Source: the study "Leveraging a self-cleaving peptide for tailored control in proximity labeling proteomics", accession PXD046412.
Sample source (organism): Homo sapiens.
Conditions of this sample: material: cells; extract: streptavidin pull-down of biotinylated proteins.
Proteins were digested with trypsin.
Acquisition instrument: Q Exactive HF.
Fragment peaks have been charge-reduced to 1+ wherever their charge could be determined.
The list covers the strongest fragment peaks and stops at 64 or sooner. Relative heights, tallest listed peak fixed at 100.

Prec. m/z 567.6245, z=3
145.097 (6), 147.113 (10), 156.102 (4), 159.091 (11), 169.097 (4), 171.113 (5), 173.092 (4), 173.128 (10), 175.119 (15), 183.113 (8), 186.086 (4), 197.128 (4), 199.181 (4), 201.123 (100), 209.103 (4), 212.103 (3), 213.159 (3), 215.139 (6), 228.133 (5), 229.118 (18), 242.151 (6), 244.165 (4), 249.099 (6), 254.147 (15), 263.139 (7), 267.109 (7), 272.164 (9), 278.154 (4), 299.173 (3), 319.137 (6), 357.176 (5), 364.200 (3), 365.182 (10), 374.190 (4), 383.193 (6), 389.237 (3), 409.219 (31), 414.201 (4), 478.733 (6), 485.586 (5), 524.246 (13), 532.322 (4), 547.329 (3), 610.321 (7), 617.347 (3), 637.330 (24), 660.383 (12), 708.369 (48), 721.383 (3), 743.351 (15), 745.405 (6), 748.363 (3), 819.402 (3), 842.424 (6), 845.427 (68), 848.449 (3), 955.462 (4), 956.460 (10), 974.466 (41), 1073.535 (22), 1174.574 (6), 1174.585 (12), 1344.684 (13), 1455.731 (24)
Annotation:
201.123: a2
845.427: y7
708.369: y6
974.466: y8
409.219: y3
637.330: y5
1455.731: y13-NH3
1073.535: y9
229.118: b2
175.119: y1
1344.684: y12
524.246: y4
1174.585: y10
956.460: y8-H2O
267.109: internal EH
610.321: b6-H2O
249.099: internal EH-H2O
215.139: internal LT
242.151: internal LQ
478.733: y8-H2O++
171.113: internal GL
357.176: b3
197.128: internal LT-H2O
414.201: b4
209.103: internal HA
186.086: internal QG
299.173: internal LQG
Sequence: DLQGLTVEHAIDSFR
Conf.: 0.99
Modified residues: none
Calculated mass: 1699.8529 Da
Bond coverage: 12 of 14
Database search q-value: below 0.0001
Protein's organism: Homo sapiens
Measured neutral mass: 1699.852 Da